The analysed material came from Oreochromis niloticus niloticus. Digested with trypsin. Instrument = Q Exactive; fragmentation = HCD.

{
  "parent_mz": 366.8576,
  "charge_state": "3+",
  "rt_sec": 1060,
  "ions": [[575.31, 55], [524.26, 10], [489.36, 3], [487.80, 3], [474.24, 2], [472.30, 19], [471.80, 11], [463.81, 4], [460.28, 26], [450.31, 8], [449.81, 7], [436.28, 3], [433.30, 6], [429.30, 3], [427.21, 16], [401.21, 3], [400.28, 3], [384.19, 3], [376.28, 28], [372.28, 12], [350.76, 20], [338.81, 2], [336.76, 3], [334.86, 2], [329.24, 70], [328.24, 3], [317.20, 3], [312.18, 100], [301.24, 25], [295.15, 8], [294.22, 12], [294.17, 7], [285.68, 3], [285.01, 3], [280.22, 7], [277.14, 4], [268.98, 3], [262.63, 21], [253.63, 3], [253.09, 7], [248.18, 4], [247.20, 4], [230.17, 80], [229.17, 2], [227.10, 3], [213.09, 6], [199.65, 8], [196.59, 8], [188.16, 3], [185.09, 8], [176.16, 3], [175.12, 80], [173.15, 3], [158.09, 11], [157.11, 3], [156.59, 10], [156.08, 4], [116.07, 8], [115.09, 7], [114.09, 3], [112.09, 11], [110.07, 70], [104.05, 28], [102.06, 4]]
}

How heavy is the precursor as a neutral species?
Using (m/z − 1.00728) × 3, the mass is 1097.551 Da.

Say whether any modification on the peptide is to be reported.
Yes, the peptide is modified: a TMT 6/10/11-plex tag on the N-terminus.

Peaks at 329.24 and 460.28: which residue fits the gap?
The gap equals 131.04 and corresponds to methionine (M), which has a residue mass of 131.04.

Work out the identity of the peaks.
104.05 is immonium M, 110.07 is immonium H, 112.09 is immonium R-NH3, 156.59 is y2^2+, 157.11 is y1-H2O, 158.09 is y1-NH3, 175.12 is y1, 185.09 is internal DP-CO, 213.09 is internal DP, 230.17 is tag ion, 253.09 is internal DH, 253.63 is y4-H2O^2+, 262.63 is y4^2+, 294.17 is y2-H2O, 295.15 is y2-NH3, 301.24 is a1, 312.18 is y2, 329.24 is b1, 427.21 is y3, 460.28 is b2, 524.26 is y4, 575.31 is b3

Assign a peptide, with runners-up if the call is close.
[TMT6plex]-VMDPDHR (99%)

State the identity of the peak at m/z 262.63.
m/z 262.63 is assigned as y4^2+, that is, the last 4 residues (PDHR), charge 2+.

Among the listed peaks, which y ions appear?
y1, y2, y3 and y4.

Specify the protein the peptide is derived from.
Adaptor related protein complex 3 subunit beta 2 (AP3B2, A0A669CKB6), residues 398 to 404; the same sequence is also encoded elsewhere (other genes: 1).